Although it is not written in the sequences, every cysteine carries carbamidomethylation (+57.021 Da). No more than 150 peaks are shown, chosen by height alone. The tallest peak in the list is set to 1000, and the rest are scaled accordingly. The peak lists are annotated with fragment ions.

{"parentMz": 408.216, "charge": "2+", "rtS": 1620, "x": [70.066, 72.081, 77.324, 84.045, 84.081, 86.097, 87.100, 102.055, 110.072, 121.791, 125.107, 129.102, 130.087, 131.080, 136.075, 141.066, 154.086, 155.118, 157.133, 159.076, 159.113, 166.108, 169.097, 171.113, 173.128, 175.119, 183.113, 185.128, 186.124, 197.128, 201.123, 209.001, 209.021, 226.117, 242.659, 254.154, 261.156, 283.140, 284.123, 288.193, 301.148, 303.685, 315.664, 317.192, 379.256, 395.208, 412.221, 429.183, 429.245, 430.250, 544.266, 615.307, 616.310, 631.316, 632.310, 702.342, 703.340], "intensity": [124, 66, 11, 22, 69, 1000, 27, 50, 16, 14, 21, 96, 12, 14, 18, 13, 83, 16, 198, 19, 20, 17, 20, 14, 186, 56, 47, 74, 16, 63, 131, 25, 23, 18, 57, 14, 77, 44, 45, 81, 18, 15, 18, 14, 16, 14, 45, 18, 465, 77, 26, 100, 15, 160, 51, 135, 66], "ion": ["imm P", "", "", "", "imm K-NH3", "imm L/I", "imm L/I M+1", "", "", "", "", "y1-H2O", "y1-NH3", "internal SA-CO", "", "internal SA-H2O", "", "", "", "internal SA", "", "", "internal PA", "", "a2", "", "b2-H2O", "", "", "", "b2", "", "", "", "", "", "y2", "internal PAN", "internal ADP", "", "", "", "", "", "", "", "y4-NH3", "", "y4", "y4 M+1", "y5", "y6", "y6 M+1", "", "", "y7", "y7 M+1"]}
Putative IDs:
1. LSADPANK: 0.99
Modified residues: none
Monoisotopic mass: 814.4185 Da
Intensity explained: 68%
Backbone bonds with an ion: 5 of 7
Organism: Amycolatopsis mediterranei
Neutral mass: 814.417 Da
Residues the ladder does not order: P5-A6, N7-K8

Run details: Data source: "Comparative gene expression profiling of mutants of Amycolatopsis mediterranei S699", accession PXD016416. Source organism: Amycolatopsis mediterranei S699. Recorded for this sample: material: cells. Proteolysis: trypsin. Tandem mass spectra were obtained on Q Exactive.